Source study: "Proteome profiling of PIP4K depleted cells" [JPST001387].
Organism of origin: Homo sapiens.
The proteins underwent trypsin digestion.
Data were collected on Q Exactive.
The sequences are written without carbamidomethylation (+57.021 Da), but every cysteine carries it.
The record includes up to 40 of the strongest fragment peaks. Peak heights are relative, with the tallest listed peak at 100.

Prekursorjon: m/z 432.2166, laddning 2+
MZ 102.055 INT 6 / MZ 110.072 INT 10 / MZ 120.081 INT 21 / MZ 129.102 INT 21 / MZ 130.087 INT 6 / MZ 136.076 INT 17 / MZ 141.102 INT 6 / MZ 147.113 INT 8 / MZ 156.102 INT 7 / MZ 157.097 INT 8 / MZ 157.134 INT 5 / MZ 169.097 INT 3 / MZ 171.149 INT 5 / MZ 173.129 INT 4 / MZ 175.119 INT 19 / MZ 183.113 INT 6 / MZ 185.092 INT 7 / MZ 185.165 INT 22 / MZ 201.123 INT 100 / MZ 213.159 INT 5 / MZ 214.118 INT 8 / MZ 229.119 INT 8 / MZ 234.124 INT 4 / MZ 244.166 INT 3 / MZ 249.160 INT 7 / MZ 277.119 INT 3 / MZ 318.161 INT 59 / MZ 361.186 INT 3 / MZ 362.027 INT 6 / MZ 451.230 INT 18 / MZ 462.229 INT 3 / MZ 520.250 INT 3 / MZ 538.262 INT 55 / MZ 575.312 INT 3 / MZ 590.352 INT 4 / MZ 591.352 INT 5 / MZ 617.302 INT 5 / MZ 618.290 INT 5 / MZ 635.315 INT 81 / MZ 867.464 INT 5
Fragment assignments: 175.119 [y1+]; 451.230 [y3+]; 538.262 [y4+]; 635.315 [y5+]; 318.161 [y5++]; 229.119 [b2+]; 520.250 [y4-H2O+]; 617.302 [y5-H2O+]; 618.290 [y5-NH3+]; 201.123 [a2+]; 157.097 [internal-PS-CO]; 185.092 [internal-PS]; 277.119 [internal-FE]; 102.055 [immonium E]; 120.081 [immonium F]
Ranked matches:
  DIPSFER	almost certain
Molecular formula: C38H58N10O13; Theoretical neutral mass: 862.4185 Da; Explained intensity: 69%; Source protein: 26S proteasome non-ATPase regulatory subunit 8 (PSMD8, P48556); Position in protein: 160-166; Organism: Homo sapiens; Order taken from the database: D1-I2, F5-E6